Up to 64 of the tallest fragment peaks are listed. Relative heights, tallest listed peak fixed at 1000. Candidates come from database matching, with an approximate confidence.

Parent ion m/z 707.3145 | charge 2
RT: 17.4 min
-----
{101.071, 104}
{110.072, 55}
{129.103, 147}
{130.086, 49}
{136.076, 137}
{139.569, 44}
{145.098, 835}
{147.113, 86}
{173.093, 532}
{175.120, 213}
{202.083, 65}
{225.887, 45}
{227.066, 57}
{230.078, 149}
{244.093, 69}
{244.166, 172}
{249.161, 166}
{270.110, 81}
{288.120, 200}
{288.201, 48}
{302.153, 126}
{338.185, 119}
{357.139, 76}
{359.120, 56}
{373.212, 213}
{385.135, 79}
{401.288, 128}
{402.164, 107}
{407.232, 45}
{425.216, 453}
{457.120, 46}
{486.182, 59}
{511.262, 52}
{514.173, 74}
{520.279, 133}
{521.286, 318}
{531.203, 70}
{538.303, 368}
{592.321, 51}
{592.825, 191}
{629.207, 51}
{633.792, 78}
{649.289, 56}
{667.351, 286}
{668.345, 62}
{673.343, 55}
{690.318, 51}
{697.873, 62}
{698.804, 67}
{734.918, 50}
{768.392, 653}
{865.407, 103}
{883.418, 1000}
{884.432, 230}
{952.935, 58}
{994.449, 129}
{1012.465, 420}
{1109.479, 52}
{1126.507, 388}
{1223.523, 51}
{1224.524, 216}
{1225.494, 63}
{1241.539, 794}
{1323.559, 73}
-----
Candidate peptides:
* TADNEDTELSYR | 99%
PTMs: none | Elemental formula: C57H88N16O26 | Theoretical neutral mass: 1412.6056 Da | Intensity explained: 71% | Source protein: Glycosyltransferase (C3Y92_18900, A0A4P6HR33)
Interpreted peaks: y_1 = 175.120, y_2 = 338.185, y_3 = 425.216, y_4 = 538.303, y_5 = 667.351, y_6 = 768.392, y_7 = 883.418, y_8 = 1012.465, y_9 = 1126.507, y_10 = 1241.539, b_2 = 173.093, b_3 = 288.120, b_4 = 402.164, b_5 = 531.203, y_7-H2O = 865.407, y_8-H2O = 994.449, y_9-NH3 = 1109.479, y_10-H2O = 1223.523, y_10-NH3 = 1224.524, b_3-H2O = 270.110, b_4-NH3 = 385.135, b_5-NH3 = 514.173, b_6-NH3 = 629.207, a_2 = 145.098, parent-NH3^2 = 698.804, internal DN-CO = 202.083, internal DN = 230.078, internal NE = 244.093, internal DNE = 359.120, immonium Y = 136.076

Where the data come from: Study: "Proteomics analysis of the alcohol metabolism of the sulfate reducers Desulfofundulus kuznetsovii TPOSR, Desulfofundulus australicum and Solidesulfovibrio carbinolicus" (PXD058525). Recorded for this sample: material: cells; genotype: wild type; treatment: electron donor: methanol; dose: 20 mM; medium: sulfate basal medium with cobalt and vitamin B12; time: mid-exponential phase. The proteins underwent trypsin digestion. These are HCD spectra acquired on Orbitrap Exploris 480.